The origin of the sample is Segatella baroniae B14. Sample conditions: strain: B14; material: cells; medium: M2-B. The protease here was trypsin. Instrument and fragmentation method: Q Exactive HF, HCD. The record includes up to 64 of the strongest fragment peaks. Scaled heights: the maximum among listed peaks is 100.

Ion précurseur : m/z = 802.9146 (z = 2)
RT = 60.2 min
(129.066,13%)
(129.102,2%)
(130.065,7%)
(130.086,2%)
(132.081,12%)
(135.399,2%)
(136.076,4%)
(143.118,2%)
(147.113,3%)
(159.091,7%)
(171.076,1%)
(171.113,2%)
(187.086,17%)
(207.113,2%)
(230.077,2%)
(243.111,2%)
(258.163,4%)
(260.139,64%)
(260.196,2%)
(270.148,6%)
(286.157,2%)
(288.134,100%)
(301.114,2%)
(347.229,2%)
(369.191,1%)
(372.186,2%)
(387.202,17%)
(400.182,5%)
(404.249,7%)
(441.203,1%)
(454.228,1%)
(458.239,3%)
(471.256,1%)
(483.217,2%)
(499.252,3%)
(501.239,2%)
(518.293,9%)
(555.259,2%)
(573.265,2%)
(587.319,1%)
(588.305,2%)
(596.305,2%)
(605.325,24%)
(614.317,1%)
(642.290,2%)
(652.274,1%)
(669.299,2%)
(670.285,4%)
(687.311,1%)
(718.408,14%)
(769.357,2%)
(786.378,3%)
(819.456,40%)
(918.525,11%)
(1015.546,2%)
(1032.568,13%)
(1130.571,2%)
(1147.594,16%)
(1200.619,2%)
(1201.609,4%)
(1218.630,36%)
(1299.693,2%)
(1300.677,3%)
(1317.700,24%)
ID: TWVADNVTLSNGSIK
Match probability: 0.99
Not ruled out: none
Mods: none
Precursor error: -3.7 ppm
Source protein: Type IV secretion system putative lipoprotein virB7 (PBR_0329, D8DXY0)
Organism: Segatella baroniae
Stretches of unproven order: T1-W2
Assigned peaks: 129.102: y1-18 | 130.086: y1-17 | 143.118: int VA-28 | 147.113: y1 | 159.091: Imm-W | 171.113: int VA | 230.077: int DN | 260.139: a2 | 260.196: y2 | 286.157: int WV | 288.134: b2 | 301.114: int ADN | 347.229: y3 | 369.191: b3-18 | 372.186: int LSNG | 387.202: b3 | 400.182: int VADN | 404.249: y4 | 458.239: b4 | 518.293: y5 | 555.259: b5-18 | 573.265: b5 | 587.319: y6-18 | 605.325: y6 | 669.299: b6-18 | 670.285: b6-17 | 687.311: b6 | 718.408: y7 | 769.357: b7-17 | 786.378: b7 | 819.456: y8 | 918.525: y9 | 1015.546: y10-17 | 1032.568: y10 | 1130.571: y11-17 | 1147.594: y11 | 1200.619: y12-18 | 1201.609: y12-17 | 1218.630: y12 | 1299.693: y13-18 | 1300.677: y13-17 | 1317.700: y13